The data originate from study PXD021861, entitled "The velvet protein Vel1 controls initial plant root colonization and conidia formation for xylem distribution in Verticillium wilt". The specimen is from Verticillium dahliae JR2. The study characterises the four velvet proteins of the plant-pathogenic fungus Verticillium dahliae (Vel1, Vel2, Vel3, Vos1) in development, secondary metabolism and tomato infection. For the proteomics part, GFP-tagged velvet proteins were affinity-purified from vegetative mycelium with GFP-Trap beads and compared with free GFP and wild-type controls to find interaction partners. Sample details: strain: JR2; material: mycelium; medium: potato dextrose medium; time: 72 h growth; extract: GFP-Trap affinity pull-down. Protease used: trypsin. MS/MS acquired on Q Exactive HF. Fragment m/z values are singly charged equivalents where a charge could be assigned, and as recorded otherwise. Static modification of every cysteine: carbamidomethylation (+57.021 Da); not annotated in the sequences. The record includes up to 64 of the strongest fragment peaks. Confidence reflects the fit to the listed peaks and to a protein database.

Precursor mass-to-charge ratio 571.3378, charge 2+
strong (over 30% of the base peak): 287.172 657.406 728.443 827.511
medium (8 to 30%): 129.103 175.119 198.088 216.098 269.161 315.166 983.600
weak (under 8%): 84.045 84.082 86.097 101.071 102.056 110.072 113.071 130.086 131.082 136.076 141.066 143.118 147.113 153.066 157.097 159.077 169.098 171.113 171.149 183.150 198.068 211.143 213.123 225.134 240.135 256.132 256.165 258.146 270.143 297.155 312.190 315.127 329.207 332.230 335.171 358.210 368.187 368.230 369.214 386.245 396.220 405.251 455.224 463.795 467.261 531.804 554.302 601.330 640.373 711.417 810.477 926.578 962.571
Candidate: GTGVVASPAVKR - 0.99
Modifications: none; Elemental formula: C49H88N16O15; Precursor error: -0.4 ppm; Matched intensity: 83%; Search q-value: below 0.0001; Observed mass: 1140.661 Da
Peak identities: K-NH3 immonium = 84.082; GV-CO internal = 129.103; a2 = 131.082; b2-H2O = 141.066; VA-CO internal = 143.118; GV internal = 157.097; b2 = 159.077; PA internal = 169.098; VA internal = 171.113; y1 = 175.119; b3-H2O = 198.088; b3 = 216.098; TGV-H2O internal = 240.135; ASP internal = 256.132; GVV internal = 256.165; TGV internal = 258.146; a4 = 287.172; b4-H2O = 297.155; b4 = 315.166; y6++ = 329.207; b5-H2O = 396.220; y8-H2O++ = 405.251; y9++ = 463.795; b6-H2O = 467.261; y6-NH3 = 640.373; y6 = 657.406; y7-NH3 = 711.417; y7 = 728.443; y8-NH3 = 810.477; y8 = 827.511; y9 = 926.578; y10 = 983.600